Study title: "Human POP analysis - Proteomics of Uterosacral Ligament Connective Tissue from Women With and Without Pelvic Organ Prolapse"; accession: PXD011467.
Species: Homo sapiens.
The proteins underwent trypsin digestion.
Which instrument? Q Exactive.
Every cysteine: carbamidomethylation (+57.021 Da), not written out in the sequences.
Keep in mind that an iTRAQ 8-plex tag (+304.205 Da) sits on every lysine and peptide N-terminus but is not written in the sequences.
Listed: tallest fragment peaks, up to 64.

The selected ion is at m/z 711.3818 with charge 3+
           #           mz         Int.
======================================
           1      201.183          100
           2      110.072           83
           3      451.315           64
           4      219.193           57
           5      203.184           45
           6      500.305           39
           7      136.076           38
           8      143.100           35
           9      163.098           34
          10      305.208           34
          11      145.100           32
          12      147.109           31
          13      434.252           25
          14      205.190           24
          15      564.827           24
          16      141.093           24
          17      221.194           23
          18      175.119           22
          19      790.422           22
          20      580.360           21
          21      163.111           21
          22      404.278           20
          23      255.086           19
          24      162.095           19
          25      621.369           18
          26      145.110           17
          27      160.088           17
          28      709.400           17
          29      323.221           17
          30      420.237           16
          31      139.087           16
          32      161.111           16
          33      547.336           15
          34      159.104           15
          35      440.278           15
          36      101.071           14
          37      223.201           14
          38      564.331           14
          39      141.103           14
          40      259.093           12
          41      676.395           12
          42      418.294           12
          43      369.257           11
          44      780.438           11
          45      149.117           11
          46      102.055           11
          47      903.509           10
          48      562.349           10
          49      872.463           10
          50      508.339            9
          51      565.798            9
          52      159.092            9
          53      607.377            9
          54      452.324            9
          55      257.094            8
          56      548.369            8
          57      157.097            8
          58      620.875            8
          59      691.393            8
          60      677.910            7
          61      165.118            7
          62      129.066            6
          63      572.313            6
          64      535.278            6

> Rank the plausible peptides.
EIENLTQQYEEK
Probability correct: 99%

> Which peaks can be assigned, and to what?
101.071 imm Q
102.055 imm E
136.076 imm Y
305.208 cleaved tag
434.252 b1
451.315 y1
547.336 b2
562.349 y2-H2O
580.360 y2
691.393 y3-H2O
709.400 y3
790.422 b4
872.463 y4
903.509 b5

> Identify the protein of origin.
Myosin-11 (MYH11, P35749), residues 1400 to 1411.

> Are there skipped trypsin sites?
None.

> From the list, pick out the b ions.
b1, b2, b4 and b5.